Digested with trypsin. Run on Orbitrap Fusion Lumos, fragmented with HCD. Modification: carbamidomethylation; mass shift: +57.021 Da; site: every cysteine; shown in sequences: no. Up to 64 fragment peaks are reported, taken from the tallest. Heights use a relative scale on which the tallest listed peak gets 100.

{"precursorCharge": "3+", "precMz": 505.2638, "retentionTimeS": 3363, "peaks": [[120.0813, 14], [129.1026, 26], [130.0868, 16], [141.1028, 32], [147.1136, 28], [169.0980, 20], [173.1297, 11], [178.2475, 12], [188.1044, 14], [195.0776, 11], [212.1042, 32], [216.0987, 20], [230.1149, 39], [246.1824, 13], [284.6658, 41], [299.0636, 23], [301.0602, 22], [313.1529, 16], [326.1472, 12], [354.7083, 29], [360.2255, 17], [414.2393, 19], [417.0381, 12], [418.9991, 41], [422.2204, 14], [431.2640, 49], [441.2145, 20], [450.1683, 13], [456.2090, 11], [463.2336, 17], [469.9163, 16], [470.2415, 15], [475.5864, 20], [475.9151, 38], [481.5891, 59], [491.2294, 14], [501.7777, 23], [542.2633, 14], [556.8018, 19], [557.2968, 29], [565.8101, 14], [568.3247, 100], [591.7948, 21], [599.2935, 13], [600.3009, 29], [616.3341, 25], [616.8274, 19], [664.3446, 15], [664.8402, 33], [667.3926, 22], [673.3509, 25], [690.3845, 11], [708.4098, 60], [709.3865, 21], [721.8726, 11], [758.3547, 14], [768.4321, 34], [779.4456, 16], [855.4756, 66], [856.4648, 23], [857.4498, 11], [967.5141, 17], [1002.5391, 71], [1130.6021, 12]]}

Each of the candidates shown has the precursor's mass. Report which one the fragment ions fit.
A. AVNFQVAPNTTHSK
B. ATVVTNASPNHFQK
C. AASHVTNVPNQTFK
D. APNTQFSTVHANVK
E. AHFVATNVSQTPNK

Option D.

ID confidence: confident
Fragment annotation: imm. F (120.08), y1-H2O (129.10), y1-NH3 (130.09), a2 (141.10), y1 (147.11), b2 (169.10), int NT-CO (188.10), int PN (212.10), int NT (216.10), int TQ (230.11), y2 (246.18), y5²⁺ (284.67), int PNT (313.15), y3 (360.23), y4-NH3 (414.24), int VHAN (422.22), y4 (431.26), int PNTQ (441.21), y13³⁺ (481.59), int NTQF (491.23), y9²⁺ (501.78), b10²⁺ (542.26), y10-H2O²⁺ (556.80), y10-NH3²⁺ (557.30), y10²⁺ (565.81), y5 (568.32), y11²⁺ (616.33), y12-H2O²⁺ (664.34), y12-NH3²⁺ (664.84), y6 (667.39), y12²⁺ (673.35), y13²⁺ (721.87), y7 (768.43), y8 (855.48), y9 (1002.54), y10 (1130.60)